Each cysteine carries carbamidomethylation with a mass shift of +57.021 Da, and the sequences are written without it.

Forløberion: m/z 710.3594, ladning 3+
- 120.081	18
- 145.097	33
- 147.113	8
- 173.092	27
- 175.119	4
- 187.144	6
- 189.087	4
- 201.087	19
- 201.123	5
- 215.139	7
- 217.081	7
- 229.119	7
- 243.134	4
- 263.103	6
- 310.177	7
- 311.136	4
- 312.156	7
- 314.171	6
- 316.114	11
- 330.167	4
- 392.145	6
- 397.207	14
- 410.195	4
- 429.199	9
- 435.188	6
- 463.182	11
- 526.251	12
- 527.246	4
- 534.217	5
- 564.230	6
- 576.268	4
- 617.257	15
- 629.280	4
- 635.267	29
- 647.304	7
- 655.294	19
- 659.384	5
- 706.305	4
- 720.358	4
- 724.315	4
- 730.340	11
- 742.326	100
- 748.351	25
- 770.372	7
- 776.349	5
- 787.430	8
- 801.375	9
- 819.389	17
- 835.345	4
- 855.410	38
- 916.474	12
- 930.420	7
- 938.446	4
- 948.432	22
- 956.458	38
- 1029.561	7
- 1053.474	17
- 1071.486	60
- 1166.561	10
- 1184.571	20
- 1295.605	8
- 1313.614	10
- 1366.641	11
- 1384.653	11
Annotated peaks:
* 175.12 = y1
* 311.14 = b3-H2O
* 770.37 = b7
* 787.43 = y6
* 916.47 = y7
* 1029.56 = y8
Interpretation: EQALQEAMAQLEQLELER [probable, 90%]
Mods: none
Elemental formula: C89H149N25O33S
Monoisotopic mass: 2128.0470 Da
Mass error: +4.4 ppm
Share of listed intensity explained: 5%
Bond coverage: 5 of 17
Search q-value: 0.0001
Protein match: Switch-associated protein 70 (Swap70, Q6A028)
Position in protein: 493-510
Species: Mus musculus
Stretches of unproven order: E1-A7, M8-Q10, Q13-E17
Probable second peptide in the scan: TAFDEAIAELDTLSEESYK (3+), giving y1 147.11, b2 173.09, y2 310.18, y3 397.21, b4 435.19, y4 526.25, b5 564.23, b6 635.27, y5 655.29, y6 742.33, b7 748.35, b8 819.39, y7 855.41, b9 948.43, y8 956.46, y9 1071.49, y10 1184.57, y11 1313.61, y12 1384.65

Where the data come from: Species of origin: Mus musculus. Sample conditions: material: primary myoblasts; genotype: floxed control (Tnf flox); time: 2 days differentiation; extract: nuclear protein fraction. Digestion enzyme: trypsin. Tandem mass spectra were obtained on Orbitrap Exploris 480 by means of HCD fragmentation.